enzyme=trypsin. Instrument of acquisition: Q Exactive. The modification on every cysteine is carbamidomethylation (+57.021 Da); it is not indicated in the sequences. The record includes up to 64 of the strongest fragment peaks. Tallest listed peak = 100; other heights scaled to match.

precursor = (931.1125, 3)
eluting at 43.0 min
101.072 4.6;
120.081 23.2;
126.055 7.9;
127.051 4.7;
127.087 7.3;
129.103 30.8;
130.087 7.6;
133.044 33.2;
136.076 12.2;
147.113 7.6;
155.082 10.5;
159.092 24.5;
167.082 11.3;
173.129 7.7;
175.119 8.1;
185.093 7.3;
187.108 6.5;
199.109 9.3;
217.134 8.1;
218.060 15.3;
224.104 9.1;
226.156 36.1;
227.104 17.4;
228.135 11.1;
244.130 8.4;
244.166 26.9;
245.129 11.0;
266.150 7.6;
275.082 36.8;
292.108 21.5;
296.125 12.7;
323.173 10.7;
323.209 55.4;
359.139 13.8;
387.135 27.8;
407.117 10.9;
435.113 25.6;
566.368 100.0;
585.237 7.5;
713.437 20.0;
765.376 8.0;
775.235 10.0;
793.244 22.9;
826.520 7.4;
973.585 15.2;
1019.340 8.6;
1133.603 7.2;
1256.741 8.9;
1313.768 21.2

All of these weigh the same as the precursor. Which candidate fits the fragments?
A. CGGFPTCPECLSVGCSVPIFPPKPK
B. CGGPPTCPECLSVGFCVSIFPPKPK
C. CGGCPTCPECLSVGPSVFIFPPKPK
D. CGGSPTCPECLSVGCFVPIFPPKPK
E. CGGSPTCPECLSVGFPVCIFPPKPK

CGGCPTCPECLSVGPSVFIFPPKPK, option C. b and y ions matched: 7 for A, 7 for B, 13 for C, 7 for D and 7 for E.

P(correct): 99%
Marked peaks:
mz,ion
120.081,Imm-F
127.087,GP-CO internal
129.103,y1-H2O
130.087,y1-NH3
133.044,a1
147.113,y1
155.082,GP internal
167.082,PS-H2O internal
185.093,PS internal
187.108,SV internal
199.109,PT internal
217.134,FP-CO internal
218.060,b2
226.156,y2-H2O
227.104,PE internal
244.130,SVG internal
244.166,y2
245.129,FP internal
275.082,b3
323.209,PPK internal
359.139,CPT internal
387.135,CPE internal
407.117,a4
435.113,b4
566.368,y5
585.237,PTCPE internal
713.437,y6
775.235,b7-H2O
793.244,b7
826.520,y7
973.585,y8
1019.340,b9
1256.741,y11
1313.768,y12